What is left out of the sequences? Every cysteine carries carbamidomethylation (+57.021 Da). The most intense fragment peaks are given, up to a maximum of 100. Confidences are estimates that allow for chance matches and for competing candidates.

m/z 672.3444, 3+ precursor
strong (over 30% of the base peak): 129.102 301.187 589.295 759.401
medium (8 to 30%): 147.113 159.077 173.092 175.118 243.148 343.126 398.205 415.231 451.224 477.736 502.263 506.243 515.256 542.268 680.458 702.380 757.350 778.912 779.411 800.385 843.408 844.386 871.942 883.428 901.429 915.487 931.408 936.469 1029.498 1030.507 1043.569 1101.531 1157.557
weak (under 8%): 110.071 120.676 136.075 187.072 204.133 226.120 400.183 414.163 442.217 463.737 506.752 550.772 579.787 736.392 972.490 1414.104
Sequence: KNPSQSSATAGAGVGISSNPGK
Confidence: 0.99
Other possibilities: -
Modifications: none
Calculated monoisotopic mass: 2014.0079 Da
Share of listed intensity explained: 65%
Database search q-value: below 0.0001
Measured neutral mass: 2014.011 Da
Fragment assignments: {"759.401": "y8", "301.187": "y3", "589.295": "y6", "129.102": "y1-H2O", "915.487": "y10", "702.380": "y7", "1157.557": "b13", "515.256": "b11++", "883.428": "b9-H2O", "415.231": "y4", "147.113": "y1", "800.385": "b8", "398.205": "y4-NH3", "1029.498": "b11", "502.263": "y5", "477.736": "b10-H2O++", "451.224": "b9++", "173.092": "internal AT", "159.077": "internal SA", "506.243": "b11-H2O++", "243.148": "b2", "226.120": "b2-NH3", "204.133": "y2", "550.772": "b12++", "400.183": "internal PSQS", "442.217": "b9-H2O++"}

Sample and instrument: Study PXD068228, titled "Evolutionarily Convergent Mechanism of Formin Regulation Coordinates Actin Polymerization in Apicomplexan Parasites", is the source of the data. Species of origin: Toxoplasma gondii ME49. Proteolysis was carried out with trypsin. Acquisition instrument: Orbitrap Eclipse.